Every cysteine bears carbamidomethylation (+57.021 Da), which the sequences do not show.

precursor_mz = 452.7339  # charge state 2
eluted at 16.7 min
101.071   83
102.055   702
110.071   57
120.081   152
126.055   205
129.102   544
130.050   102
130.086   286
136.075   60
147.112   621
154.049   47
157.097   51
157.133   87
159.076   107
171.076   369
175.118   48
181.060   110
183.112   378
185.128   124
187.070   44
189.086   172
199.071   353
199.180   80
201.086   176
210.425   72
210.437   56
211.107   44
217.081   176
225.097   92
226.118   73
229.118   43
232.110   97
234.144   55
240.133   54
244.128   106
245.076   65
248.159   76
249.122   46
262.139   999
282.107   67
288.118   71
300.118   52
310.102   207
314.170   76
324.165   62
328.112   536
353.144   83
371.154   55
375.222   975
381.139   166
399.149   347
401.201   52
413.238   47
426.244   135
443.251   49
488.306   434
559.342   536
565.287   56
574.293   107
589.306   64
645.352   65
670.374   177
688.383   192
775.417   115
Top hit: ESEAIIDK [secure, 99%]
Mods: none | Monoisotopic mass: 903.4549 Da | Precursor error: -1.9 ppm | Explained intensity: 68% | From protein: GRIP and coiled-coil domain-containing protein 2-like (LOC116301995, A0A6P8IJG5) | Residues the ladder does not order: none
Peak assignments:
102.055  a1
129.102  y1-18
130.086  y1-17
147.112  y1
157.133  AI-28 internal
185.128  AI internal
189.086  a2
199.071  b2-18
201.086  EA internal
217.081  b2
229.118  ID internal
244.128  y2-18
262.139  y2
288.118  SEA internal
314.170  EAI internal
328.112  b3-18
375.222  y3
399.149  b4-18
401.201  SEAI internal
413.238  AIID internal
488.306  y4
559.342  y5
670.374  y6-18
688.383  y6
775.417  y7

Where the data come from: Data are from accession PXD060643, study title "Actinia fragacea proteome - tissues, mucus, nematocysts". The analysed material came from Actinia fragacea. Sample details: extract: SDT buffer protein extract, trypsin digest. Cleavage enzyme: trypsin. Instrument used: Q Exactive HF. Fragmentation used: HCD.